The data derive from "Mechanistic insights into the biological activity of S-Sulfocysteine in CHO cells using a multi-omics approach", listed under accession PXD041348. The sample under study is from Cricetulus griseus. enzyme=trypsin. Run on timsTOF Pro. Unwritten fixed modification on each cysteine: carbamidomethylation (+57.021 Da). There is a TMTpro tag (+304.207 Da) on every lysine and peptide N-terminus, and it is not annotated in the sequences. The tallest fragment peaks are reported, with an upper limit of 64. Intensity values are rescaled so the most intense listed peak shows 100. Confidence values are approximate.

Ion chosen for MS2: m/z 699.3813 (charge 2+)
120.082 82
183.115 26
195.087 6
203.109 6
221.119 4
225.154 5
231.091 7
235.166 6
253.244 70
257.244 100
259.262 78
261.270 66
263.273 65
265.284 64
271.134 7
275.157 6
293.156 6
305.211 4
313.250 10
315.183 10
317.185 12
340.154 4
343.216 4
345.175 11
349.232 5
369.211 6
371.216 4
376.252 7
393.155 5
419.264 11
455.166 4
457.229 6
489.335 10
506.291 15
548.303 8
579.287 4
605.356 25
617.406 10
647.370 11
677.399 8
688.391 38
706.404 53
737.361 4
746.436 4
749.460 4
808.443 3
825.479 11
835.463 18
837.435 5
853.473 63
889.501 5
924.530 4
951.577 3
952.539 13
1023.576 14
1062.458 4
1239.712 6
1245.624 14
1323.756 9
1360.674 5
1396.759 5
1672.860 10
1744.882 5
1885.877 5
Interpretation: NSVTFVAEQV [99%]
Molecular formula: C56[13C]7H101N13[15N]2O20
Bonds covered: 6 of 9
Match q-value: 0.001
Measured neutral mass: 1396.748 Da
Peak annotations:
120.082  imm(F)
853.473  b5
706.404  b4
688.391  b4-H2O
605.356  b3
835.463  b5-H2O
506.291  b2
1023.576  b7
952.539  b6
825.479  a5
305.211  whole tag